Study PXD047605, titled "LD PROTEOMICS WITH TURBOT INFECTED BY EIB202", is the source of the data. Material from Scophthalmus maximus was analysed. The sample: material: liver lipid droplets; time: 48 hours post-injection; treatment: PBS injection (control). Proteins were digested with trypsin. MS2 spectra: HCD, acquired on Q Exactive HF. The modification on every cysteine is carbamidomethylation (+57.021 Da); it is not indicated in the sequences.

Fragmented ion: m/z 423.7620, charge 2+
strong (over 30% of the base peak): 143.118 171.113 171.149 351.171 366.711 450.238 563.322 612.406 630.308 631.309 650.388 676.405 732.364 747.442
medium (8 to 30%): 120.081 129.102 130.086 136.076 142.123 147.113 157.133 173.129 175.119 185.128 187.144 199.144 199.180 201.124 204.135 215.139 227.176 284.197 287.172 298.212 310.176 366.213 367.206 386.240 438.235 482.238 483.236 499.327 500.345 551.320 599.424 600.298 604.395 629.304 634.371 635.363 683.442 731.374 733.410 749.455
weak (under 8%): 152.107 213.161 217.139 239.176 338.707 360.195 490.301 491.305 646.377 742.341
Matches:
* VALLVM(ox)GK 90%
Molecular formula: C38H71N9O10S; Calculated monoisotopic mass: 845.5045 Da; Explained intensity: 48%; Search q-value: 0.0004; Observed mass: 845.509 Da; Order not fixed by the main ion series: none
Peaks accounted for: 129.102 = y1-H2O; 130.086 = y1-NH3; 143.118 = a2; 147.113 = y1; 171.113 = b2; 204.135 = y2; 284.197 = b3; 287.172 = y3-CH4SO; 298.212 = internal ALL; 338.707 = y6^2+; 351.171 = y3; 360.195 = internal LVM(ox); 386.240 = y4-CH4SO; 450.238 = y4; 499.327 = y5-CH4SO; 563.322 = y5; 612.406 = y6-CH4SO; 676.405 = y6; 683.442 = y7-CH4SO; 747.442 = y7